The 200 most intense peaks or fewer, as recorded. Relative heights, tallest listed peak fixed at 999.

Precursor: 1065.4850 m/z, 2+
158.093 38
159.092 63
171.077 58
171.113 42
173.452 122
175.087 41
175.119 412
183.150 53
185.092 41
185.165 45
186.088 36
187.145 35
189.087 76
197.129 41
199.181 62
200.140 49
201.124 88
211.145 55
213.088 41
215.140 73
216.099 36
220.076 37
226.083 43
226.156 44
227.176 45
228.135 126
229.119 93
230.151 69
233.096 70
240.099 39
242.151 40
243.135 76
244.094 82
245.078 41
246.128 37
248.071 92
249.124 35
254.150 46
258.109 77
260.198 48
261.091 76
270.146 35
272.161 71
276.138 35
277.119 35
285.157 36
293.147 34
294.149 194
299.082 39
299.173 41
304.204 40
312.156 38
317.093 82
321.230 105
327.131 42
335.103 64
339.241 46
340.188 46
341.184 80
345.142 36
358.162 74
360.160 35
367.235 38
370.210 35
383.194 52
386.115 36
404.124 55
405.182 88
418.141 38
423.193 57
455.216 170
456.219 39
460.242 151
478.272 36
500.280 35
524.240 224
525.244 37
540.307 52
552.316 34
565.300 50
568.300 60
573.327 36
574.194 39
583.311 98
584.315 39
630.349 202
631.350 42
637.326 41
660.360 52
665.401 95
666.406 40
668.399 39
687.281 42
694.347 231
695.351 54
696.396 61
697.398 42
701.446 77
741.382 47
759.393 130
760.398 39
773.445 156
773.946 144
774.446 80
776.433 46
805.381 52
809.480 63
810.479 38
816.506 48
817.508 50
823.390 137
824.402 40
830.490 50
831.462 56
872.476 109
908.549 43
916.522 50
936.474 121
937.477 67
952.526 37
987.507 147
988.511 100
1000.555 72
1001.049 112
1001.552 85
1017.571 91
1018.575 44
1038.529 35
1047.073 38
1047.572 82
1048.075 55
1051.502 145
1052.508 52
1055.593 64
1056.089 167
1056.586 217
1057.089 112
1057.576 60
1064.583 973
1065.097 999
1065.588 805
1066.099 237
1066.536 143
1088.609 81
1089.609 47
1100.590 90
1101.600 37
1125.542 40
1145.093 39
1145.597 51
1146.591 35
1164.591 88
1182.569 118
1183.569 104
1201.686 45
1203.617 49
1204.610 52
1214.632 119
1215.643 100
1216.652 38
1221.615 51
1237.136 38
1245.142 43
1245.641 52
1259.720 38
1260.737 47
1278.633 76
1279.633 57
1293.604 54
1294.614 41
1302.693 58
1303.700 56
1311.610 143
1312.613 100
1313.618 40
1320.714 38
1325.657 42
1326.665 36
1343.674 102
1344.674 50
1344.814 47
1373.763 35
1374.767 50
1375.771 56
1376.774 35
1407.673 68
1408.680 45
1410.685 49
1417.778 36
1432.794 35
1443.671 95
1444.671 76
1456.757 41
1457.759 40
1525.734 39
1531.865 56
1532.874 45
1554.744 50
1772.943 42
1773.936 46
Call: TSSC[+57.0215]SSLENLDIEGLTEM[+15.9949]K
Match probability: 0.99
Molecular formula: C85H144N22O37S2
Monoisotopic mass: 2128.9504 Da
Bonds covered: 12 of 18
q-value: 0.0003
Residues the ladder does not order: T1-S2, S3-L7, M18-K19
Identified fragments: 694.347 (y6), 524.240 (y4), 630.349 (y6-64), 294.149 (y2), 460.242 (y4-64), 987.507 (y9-64), 1051.502 (y9), 823.390 (y7), 759.393 (y7-64), 936.474 (y8), 1214.632 (y11-64), 872.476 (y8-64), 1343.674 (y12-64), 988.511 (y9-64 iso1), 1215.643 (y11-64 iso1), 1100.590 (y10-64), 405.182 (y3-18), 1164.591 (y10), 258.109 (b3-18), 189.087 (b2), 1278.633 (y11), 230.151 (y2-64), 1407.673 (y12), 937.477 (y8 iso1), 171.077 (b2-18), 1279.633 (y11 iso1), 423.193 (y3), 695.351 (y6 iso1), 805.381 (y7-18), 1052.508 (y9 iso1), 1344.674 (y12-64 iso1), 1408.680 (y12 iso1), 631.350 (y6-64 iso1), 1456.757 (y13-64), 637.326 (y5), 1457.759 (y13-64 iso1), 760.398 (y7-64 iso1), 418.141 (b4-18), 1216.652 (y11-64 iso2), 1101.600 (y10-64 iso1), 525.244 (y4 iso1), 573.327 (y5-64), 276.138 (y2-18)

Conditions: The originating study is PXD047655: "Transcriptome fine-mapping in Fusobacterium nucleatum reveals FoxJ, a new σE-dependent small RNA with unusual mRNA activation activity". The sample was obtained from Fusobacterium nucleatum subsp. nucleatum ATCC 23726. Recorded for this sample: strain: ATCC 23726; material: cells; genome: NZ_CP028109.1. The digest was prepared with trypsin. Fragmentation by HCD; spectra measured on Orbitrap Fusion.